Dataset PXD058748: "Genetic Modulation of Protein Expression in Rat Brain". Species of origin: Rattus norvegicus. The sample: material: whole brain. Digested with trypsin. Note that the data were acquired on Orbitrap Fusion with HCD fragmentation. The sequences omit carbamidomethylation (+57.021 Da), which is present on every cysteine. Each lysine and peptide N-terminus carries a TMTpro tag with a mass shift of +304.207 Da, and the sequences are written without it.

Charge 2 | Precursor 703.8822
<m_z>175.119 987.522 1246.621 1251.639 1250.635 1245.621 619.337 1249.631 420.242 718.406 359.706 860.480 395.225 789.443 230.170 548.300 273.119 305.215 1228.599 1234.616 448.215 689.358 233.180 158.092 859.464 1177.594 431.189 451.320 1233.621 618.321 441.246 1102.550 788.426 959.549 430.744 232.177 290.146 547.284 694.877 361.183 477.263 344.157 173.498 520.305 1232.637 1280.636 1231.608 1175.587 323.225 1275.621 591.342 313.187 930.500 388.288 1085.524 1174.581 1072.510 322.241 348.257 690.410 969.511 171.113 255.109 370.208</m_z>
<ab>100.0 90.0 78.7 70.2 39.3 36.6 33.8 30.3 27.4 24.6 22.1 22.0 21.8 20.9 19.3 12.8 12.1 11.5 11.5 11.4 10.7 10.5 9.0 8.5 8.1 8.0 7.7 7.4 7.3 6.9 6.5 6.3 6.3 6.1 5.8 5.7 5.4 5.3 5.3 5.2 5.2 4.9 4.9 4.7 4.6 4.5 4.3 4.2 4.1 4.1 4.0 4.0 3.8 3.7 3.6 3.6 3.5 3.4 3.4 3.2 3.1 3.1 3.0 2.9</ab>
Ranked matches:
- DGAAVAAVSADR (prob. 99%)
PTMs: only the fixed ones | Elemental formula: C52[13C]7H100N16[15N]2O21 | Calculated monoisotopic mass: 1405.7486 Da | Error: +0.9 ppm | Matched intensity: 52% | Bonds covered: 11 of 11 | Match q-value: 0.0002 | Protein match: Gap junction gamma-2 protein (Gjc2, Q80XF7) | Residues: 359-370 | Organism: Rattus norvegicus | Order not fixed by the main ion series: none
Fragment matches:
158.092	y(1)-NH3
171.113	internal AV
175.119	y(1)
273.119	y(2)-NH3
290.146	y(2)
305.215	tag ion
313.187	internal AAVA
344.157	y(3)-NH3
361.183	y(3)
420.242	b(1)
431.189	y(4)-NH3
448.215	y(4)
477.263	b(2)
520.305	a(3)
547.284	y(5)
548.300	b(3)
591.342	a(4)
618.321	y(6)
619.337	b(4)
689.358	y(7)
690.410	a(5)
694.877	p-H2O²⁺
718.406	b(5)
788.426	y(8)
789.443	b(6)
859.464	y(9)
860.480	b(7)
930.500	y(10)
959.549	b(8)
969.511	y(11)-H2O
987.522	y(11)
1232.637	b(11)